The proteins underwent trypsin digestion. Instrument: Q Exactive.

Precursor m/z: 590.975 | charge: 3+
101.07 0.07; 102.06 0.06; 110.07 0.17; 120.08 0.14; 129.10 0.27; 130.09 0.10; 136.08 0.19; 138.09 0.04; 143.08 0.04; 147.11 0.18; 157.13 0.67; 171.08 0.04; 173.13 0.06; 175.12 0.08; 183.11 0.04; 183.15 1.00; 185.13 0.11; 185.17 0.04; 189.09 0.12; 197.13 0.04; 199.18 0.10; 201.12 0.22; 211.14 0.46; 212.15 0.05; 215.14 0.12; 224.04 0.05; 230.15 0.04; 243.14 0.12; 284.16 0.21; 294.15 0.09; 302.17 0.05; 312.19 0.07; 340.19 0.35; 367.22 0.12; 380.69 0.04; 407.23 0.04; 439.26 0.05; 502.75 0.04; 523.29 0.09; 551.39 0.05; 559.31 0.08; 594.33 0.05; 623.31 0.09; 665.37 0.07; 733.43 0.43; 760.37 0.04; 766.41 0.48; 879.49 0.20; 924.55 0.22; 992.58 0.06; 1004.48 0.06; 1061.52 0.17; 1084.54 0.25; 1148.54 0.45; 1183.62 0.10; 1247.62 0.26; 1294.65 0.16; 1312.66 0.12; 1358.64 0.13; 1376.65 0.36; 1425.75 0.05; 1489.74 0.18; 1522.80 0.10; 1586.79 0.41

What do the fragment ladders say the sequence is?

The precursor's neutral mass is 1769.903 Da, given m/z 590.975 and charge 3+.

y series read C-terminus first; origin at water plus a proton (19.018):
y1 147.11: +128.09 = K
y2 294.15: +147.04 = M(+15.99)
y3 407.23: +113.08 = L/I
y5 623.31: +216.08 = possibly C + L/I, or D + T, or E + S
y6 760.37: +137.06 = H
y8 1004.48: +244.11 = possibly F + P, or L/I + M
y9 1061.52: +57.04 = G
y10 1148.54: +87.02 = S
y11 1247.62: +99.08 = V
y12 1376.65: +129.03 = E
y13 1489.74: +113.09 = L/I
y14 1586.79: +97.05 = P
Last y ion to whole peptide (MH+): 184.12 = possibly A + L/I

Reading, N- to C-terminus: <184.12>PLEVSG<244.11>H<216.08>LM(+15.99)K (unresolved stretches are given as masses). Read L as L or I.

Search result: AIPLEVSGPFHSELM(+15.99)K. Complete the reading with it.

- AI: calculated 184.121, observed 184.12
- PF: calculated 244.121, observed 244.11
- SE: calculated 216.075, observed 216.08
Whole peptide: calculated 1769.902 Da, measured 1769.903.

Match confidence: near certain, 99%
Ions assigned:
102.06: E immonium
110.07: H immonium
120.08: F immonium
129.10: y1-H2O
130.09: y1-NH3
147.11: y1
157.13: a2
185.13: b2
230.15: y2-CH4SO
294.15: y2
340.19: internal PLE
380.69: y6(2+)
407.23: y3
439.26: internal PLEV
502.75: y8(2+)
559.31: y5-CH4SO
623.31: y5
760.37: y6
1004.48: y8
1061.52: y9
1084.54: y10-CH4SO
1148.54: y10
1183.62: y11-CH4SO
1247.62: y11
1312.66: y12-CH4SO
1358.64: y12-H2O
1376.65: y12
1425.75: y13-CH4SO
1489.74: y13
1522.80: y14-CH4SO
1586.79: y14